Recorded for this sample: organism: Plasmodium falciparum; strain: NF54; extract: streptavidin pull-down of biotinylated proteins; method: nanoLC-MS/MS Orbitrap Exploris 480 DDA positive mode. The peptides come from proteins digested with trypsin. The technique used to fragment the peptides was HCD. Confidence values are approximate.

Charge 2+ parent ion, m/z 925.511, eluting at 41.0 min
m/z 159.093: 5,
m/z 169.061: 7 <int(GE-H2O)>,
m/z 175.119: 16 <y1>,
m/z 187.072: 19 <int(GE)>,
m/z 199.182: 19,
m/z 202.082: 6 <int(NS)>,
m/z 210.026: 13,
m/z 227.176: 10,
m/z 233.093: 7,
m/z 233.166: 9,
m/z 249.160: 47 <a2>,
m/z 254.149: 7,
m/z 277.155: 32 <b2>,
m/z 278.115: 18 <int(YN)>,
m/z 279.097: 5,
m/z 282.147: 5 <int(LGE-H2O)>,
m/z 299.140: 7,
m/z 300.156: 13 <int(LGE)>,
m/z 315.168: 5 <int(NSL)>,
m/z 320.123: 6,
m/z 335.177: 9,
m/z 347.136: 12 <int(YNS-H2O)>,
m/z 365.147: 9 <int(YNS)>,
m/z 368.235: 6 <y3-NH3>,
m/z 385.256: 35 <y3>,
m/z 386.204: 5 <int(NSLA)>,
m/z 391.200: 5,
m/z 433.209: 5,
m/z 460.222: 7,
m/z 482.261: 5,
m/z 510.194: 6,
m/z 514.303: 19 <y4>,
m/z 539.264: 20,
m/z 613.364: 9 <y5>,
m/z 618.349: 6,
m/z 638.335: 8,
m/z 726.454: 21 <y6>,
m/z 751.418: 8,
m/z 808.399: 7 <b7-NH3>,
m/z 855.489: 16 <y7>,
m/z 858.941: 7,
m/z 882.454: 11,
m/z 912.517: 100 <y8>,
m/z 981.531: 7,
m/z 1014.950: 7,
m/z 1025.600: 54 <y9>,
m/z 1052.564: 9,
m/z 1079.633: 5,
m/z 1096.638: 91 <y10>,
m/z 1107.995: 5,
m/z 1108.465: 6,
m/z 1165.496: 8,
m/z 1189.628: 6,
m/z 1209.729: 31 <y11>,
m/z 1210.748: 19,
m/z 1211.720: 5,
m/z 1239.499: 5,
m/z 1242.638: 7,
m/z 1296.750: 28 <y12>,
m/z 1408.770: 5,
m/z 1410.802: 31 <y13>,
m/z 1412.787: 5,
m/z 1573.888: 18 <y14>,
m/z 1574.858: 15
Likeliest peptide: LYYNSLALGELVEPIR
P(correct): 99%
Other candidates: -
Formula: C86H136N20O25
Theoretical neutral mass: 1848.9985 Da
Bond coverage: 13 of 15
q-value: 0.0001
Residues whose order the peaks leave open: L1-Y2, P14-I15